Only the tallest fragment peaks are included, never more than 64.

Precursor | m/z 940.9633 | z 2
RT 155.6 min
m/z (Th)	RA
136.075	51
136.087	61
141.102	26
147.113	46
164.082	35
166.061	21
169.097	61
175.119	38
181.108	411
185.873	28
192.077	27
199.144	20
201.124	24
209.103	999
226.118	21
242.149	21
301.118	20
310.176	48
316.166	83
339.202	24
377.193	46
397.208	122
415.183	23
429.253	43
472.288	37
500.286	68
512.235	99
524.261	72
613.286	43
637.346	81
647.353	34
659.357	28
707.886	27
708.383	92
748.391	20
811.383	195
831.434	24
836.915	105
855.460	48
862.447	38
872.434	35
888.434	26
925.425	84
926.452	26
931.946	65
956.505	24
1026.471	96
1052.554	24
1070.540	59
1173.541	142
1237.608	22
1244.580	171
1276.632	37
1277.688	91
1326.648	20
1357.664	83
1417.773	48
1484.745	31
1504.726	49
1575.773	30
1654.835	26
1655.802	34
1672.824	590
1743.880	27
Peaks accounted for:
- 136.075: imm Y
- 141.102: internal AP-CO
- 147.113: y1
- 169.097: internal AP
- 181.108: a2
- 209.103: b2
- 310.176: y2
- 316.166: internal PAF
- 377.193: b4
- 397.208: y3
- 415.183: internal PTTN[Deamidated]
- 429.253: internal PAFL
- 500.286: internal PAFLA
- 512.235: y4
- 524.261: b5
- 613.286: y5
- 637.346: b6
- 647.353: internal PAFLAF
- 708.383: b7
- 811.383: y7
- 836.915: y15++
- 855.460: b8
- 872.434: y16++
- 925.425: y8
- 956.505: b9
- 1026.471: y9
- 1070.540: b10
- 1173.541: y10
- 1244.580: y11
- 1357.664: y12
- 1504.726: y13
- 1575.773: y14
- 1655.802: y15-NH3
- 1672.824: y15
Best hit: HAPAFLAFTNPTTN[Deamidated]SYK
Reliability: near certain
PTMs: deamidation on N14 | Theoretical neutral mass: 1879.9105 Da | Explained intensity: 81% | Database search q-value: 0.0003

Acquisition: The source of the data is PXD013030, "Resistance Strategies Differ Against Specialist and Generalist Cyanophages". The sample: organism: Synechococcus; treatment: cyanophage infection. Cleaved with trypsin. Spectra were recorded on Q Exactive using HCD fragmentation.